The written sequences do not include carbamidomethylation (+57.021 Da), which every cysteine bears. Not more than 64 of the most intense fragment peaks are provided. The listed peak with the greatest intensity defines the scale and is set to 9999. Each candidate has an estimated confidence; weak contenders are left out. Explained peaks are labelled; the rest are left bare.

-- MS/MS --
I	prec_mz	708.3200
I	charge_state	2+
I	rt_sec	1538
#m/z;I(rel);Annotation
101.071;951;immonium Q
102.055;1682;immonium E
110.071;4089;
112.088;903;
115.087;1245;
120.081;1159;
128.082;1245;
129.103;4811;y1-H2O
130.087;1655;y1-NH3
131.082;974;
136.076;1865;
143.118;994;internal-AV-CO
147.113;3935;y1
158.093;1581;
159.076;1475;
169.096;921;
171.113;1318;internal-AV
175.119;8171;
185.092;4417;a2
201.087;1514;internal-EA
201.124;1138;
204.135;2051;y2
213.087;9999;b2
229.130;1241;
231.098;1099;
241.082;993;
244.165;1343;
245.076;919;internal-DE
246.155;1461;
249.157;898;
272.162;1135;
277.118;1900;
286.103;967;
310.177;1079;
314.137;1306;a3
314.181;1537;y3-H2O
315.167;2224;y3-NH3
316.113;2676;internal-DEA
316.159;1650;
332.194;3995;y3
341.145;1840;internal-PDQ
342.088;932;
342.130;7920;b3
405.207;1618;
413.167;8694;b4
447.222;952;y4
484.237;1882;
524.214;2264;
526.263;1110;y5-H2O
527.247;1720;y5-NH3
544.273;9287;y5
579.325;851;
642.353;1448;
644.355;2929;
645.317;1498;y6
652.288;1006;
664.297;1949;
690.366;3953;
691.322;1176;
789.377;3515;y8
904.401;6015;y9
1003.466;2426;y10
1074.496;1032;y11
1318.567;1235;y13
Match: PDEAVDGSTPDQGK (0.99)
Mods: none; Bond coverage: 12 of 13; Organism: Caenorhabditis elegans; Order taken from the database: G7-S8

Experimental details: Species in the dataset: Caenorhabditis elegans and Homo sapiens. The proteins underwent trypsin digestion. MS2 spectra: HCD, acquired on Q Exactive HF.